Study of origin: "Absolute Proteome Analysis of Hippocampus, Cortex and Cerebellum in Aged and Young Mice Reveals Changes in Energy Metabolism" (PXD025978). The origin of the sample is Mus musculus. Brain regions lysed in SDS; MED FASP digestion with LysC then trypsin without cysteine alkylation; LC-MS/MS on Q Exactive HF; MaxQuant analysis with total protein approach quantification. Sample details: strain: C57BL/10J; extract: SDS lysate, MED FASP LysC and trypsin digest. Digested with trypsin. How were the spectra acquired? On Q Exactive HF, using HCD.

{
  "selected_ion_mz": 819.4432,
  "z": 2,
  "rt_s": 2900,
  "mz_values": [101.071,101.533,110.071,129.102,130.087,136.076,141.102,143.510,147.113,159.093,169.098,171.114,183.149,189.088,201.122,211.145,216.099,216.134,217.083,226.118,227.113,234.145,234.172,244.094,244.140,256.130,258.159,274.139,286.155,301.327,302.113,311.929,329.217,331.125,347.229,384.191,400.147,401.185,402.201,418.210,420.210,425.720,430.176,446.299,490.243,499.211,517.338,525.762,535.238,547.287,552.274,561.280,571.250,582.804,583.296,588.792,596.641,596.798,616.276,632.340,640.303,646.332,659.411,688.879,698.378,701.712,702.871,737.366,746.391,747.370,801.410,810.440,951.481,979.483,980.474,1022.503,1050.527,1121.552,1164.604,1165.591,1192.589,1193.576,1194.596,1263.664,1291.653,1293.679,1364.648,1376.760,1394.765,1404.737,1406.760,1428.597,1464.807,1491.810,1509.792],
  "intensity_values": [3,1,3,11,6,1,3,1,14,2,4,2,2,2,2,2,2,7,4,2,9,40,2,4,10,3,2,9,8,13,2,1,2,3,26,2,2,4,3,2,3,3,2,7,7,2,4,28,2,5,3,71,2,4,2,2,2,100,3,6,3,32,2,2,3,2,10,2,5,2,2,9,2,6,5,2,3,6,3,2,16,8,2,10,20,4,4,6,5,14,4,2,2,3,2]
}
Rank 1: SRPVGHCLEAAAVLSK, confident
PTMs: none | Molecular formula: C70H120N22O21S | Calculated mass: 1636.8719 Da | Matched intensity: 72% | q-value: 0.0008 | Protein match: Pyruvate dehydrogenase E1 component subunit beta, mitochondrial (Pdhb, Q9D051) | Protein positions: 243-258 | Measured neutral mass: 1636.872 Da | Peptide ends: one end was not made by the enzyme | Residues whose order the peaks leave open: S1-R2, P3-L8
What each peak is: {"110.07": "immonium H", "129.10": "y1-H2O+", "130.09": "y1-NH3+", "147.11": "y1+", "171.11": "internal AV", "201.12": "internal LS", "216.13": "y2-H2O+", "227.11": "b2-NH3+", "234.15": "y2+", "244.14": "b2+", "329.22": "y3-H2O+", "347.23": "y3+", "425.72": "b8++", "446.30": "y4+", "490.24": "b9++", "517.34": "y5+", "525.76": "b10++", "552.27": "b11-H2O++", "561.28": "b11++", "596.80": "b12++", "646.33": "b13++", "659.41": "y7+", "688.88": "y14-H2O++", "702.87": "b14++", "746.39": "b15++", "810.44": "precursor-H2O++", "951.48": "a9+", "979.48": "b9+", "1050.53": "b10+", "1121.55": "b11+", "1192.59": "b12+", "1263.66": "a13+", "1291.65": "b13+", "1404.74": "b14+"}